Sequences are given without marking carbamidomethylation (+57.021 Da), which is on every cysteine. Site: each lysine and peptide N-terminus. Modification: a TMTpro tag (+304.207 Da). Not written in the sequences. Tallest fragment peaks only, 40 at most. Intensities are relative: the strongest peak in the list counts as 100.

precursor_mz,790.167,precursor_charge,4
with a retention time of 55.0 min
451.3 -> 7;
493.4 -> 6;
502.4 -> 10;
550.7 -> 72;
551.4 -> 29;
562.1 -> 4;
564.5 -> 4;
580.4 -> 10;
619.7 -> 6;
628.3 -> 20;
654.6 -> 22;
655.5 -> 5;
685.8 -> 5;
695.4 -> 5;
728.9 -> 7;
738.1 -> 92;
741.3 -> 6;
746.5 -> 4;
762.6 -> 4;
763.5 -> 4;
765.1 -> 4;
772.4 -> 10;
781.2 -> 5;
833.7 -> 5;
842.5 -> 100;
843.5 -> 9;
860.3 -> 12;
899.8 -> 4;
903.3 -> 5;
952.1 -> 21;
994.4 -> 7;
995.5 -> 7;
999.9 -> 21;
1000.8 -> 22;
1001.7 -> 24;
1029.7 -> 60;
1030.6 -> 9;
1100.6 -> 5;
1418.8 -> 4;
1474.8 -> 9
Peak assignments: 451.3 [y1 +K] | 580.4 [y2 +E] | 695.4 [y3 +D] | 564.5 [y4++ +K] | 628.3 [y5++ +Q] | 842.5 [y9++] | 1029.7 [y13++] | 493.4 [b6++] | 1100.6 [b7 +N(deam)] | 550.7 [b7++] | 1474.8 [b11] | 738.1 [b11++] | 952.1 [b15++] | 860.3 [b18+++ +QKD] | 903.3 [b19+++ +E] | 728.9 [b11-H2O++]
Peptide matches:
1) RPEAVQN(deam)TSADPSEDQKDEK, probability 0.95
Molecular formula: C114[13C]21H220N30[15N]6O49 | Calculated monoisotopic mass: 3156.6357 Da | Intensity explained: 65% | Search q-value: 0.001 | Source protein: cGMP-dependent 3',5'-cyclic phosphodiesterase (Pde2a, Q01062) | Residues: 189-208 | Measured neutral mass: 3156.639 Da

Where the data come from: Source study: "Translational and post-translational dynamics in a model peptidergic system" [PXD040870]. The sample was obtained from Rattus norvegicus. Digestion: trypsin. Instrument: Orbitrap Fusion Lumos, CID. The fragment scans are low resolution (about ±0.5 m/z).